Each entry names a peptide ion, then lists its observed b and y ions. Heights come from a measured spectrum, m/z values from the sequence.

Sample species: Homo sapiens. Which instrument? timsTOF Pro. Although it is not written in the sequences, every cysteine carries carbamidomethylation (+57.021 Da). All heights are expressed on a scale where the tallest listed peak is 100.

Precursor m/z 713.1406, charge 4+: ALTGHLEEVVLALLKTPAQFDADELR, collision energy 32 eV
288.203 [54] [y2]
417.246 [26] [y3]
433.206 [56] [y7(2+)]
475.751 [73] [b9(2+)]
525.285 [63] [b10(2+)]
532.273 [23] [y4]
581.280 [48] [y10(2+)]
581.827 [60] [b11(2+)]
603.310 [39] [y5]
617.346 [24] [b12(2+)]
631.804 [52] [y11(2+)]
673.888 [42] [b13(2+)]
718.337 [52] [y6]
722.383 [30] [b7]
730.430 [42] [b14(2+)]
752.394 [100] [y13(2+)]
808.936 [76] [y14(2+)]
844.454 [90] [y15(2+)]
851.426 [62] [b8]
865.405 [52] [y7]
900.996 [67] [y16(2+)]
929.046 [48] [b18(2+)]
950.494 [17] [b9]
950.531 [49] [y17(2+)]
993.075 [23] [b19(2+)]
1049.563 [68] [b10]
1161.553 [38] [y10]
1162.647 [17] [b11]
1262.601 [18] [y11]
1346.768 [34] [b13]

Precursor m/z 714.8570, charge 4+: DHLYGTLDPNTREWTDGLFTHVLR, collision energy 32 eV
253.093 [61] [b2]
288.203 [52] [y2]
366.177 [58] [b3]
386.727 [35] [y6(2+)]
387.271 [44] [y3]
471.780 [74] [y8(2+)]
524.330 [49] [y4]
529.241 [72] [b4]
579.817 [64] [y10(2+)]
586.262 [45] [b5]
625.378 [40] [y5]
687.310 [78] [b6]
737.378 [94] [y12(2+)]
756.857 [95] [b13(2+)]
772.446 [78] [y6]
800.394 [25] [b7]
915.421 [62] [b8]
942.552 [14] [y8]
957.935 [48] [b16(2+)]
971.500 [42] [y16(2+)]
986.445 [48] [b17(2+)]
1012.473 [31] [b9]
1029.014 [100] [y17(2+)]
1042.987 [44] [b18(2+)]
1085.556 [34] [y18(2+)]
1164.590 [70] [y20(2+)]

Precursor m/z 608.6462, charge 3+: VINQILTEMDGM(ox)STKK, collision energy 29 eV
213.160 [55] [b2]
327.203 [21] [b3]
455.261 [31] [b4]
457.210 [43] [y8(2+)]
463.287 [32] [y4]
568.345 [35] [b5]
572.255 [48] [y10(2+)]
610.323 [36] [y5]
628.797 [48] [y11(2+)]
667.344 [25] [y6]
681.429 [36] [b6]
685.339 [69] [y12(2+)]
749.368 [42] [y13(2+)]
782.371 [35] [y7]
782.477 [34] [b7]
806.389 [64] [y14(2+)]
862.932 [61] [y15(2+)]
913.412 [100] [y8]
1042.454 [13] [y9]
1143.502 [9] [y10]
1256.586 [4] [y11]
1369.670 [20] [y12]

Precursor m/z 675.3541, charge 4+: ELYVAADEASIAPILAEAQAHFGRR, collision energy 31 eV
406.197 [72] [b3]
576.303 [84] [b5]
628.336 [100] [y11(2+)]
647.340 [59] [b6]
733.405 [98] [y13(2+)]
768.923 [92] [y14(2+)]
825.465 [47] [y15(2+)]
868.981 [54] [y16(2+)]
904.500 [60] [y17(2+)]
1049.479 [41] [b10]
1062.053 [68] [y20(2+)]

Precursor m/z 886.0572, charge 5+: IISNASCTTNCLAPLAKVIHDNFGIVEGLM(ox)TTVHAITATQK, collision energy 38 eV
314.207 [37] [b3]
376.219 [14] [y3]
435.246 [100] [y8(2+)]
499.287 [32] [b5]
548.304 [19] [y5]
586.320 [18] [b6]
715.887 [40] [y13(2+)]
732.425 [19] [y7]
869.484 [42] [y8]
948.445 [22] [b9]
968.552 [18] [y9]
1062.488 [12] [b10]
1222.519 [13] [b11]

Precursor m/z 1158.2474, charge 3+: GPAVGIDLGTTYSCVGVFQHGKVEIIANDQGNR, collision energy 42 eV
474.242 [85] [y4]
495.293 [100] [b6]
723.404 [74] [b8]
982.520 [11] [b11]
1000.517 [41] [y9]

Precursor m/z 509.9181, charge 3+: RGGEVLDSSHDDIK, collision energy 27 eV
260.197 [95] [y2]
400.194 [68] [b4]
401.190 [100] [y7(2+)]
490.251 [49] [y4]
499.262 [79] [b5]
577.265 [62] [b11(2+)]
612.346 [55] [b6]
627.310 [77] [y5]
634.779 [95] [b12(2+)]
714.342 [77] [y6]
727.373 [33] [b7]
801.374 [24] [y7]
814.405 [37] [b8]
901.437 [40] [b9]
916.401 [52] [y8]